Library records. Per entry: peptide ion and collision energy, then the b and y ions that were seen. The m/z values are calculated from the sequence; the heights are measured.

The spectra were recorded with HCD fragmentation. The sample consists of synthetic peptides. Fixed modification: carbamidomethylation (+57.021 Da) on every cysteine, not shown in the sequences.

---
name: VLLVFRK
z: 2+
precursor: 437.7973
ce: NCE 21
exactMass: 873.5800
mz: [147.113,213.160,275.179,303.214,326.244,331.721,364.745,388.263,425.312,450.282,549.351,662.435,728.482,775.519]
RelativeIntensity: [2,62,1,2,15,43,1,31,3,22,37,100,2,8]
ion: ["y1","b2","y4^2","y2","b3","y5^2","b6^2","y6^2","b4","y3","y4","y5","b6","y6"]

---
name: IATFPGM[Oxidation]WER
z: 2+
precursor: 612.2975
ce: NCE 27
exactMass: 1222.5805
mz: [175.119,185.128,286.176,396.179,433.245,469.713,490.241,520.237,555.755,694.298,791.350,938.419,1039.467,1110.504]
RelativeIntensity: [4,22,23,44,3,14,2,3,1,6,100,12,21,6]
ion: ["y1","b2","b3","y6^2","b4","y7^2","y3","y8^2","y9^2","y5","y6","y7","y8","y9"]

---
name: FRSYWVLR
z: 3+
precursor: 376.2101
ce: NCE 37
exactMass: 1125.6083
mz: [175.119,194.139,196.108,288.203,304.177,387.271,391.209,490.277,554.272,573.351,740.352]
RelativeIntensity: [100,1,2,96,35,100,44,1,30,15,7]
ion: ["y1","y3^2","b3^2","y2","b2","y3","b3","y7^2","b4","y4","b5"]

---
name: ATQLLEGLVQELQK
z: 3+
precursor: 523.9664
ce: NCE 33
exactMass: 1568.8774
mz: [147.113,173.092,275.171,301.151,372.716,388.255,414.235,517.298,527.319,645.357,713.383,744.425,826.467,857.509,914.531,1043.573,1156.657]
RelativeIntensity: [45,36,18,27,10,27,27,46,10,100,35,74,11,6,16,13,9]
ion: ["y1","b2","y2","b3","y6^2","y3","b4","y4","b5","y5","b7","y6","b8","y7","y8","y9","y10"]

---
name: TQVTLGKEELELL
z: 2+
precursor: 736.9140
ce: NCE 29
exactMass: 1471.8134
mz: [132.102,230.114,245.186,329.182,374.229,429.240,430.230,493.761,543.314,550.303,600.335,614.825,616.355,622.361,671.367,728.430,857.473,873.493,930.514,986.515,1043.598,1099.599,1144.646,1228.642,1243.714,1341.726]
RelativeIntensity: [10,100,35,26,2,1,11,6,7,7,2,11,1,1,2,2,3,2,13,12,6,11,16,30,14,2]
ion: ["y1","b2","y2","b3","y3","b8^2","b4","b9^2","b5","b10^2","b6","b11^2","y5","y11^2","b12^2","b7","b8","y7","y8","b9","y9","b10","y10","b11","y11","b12"]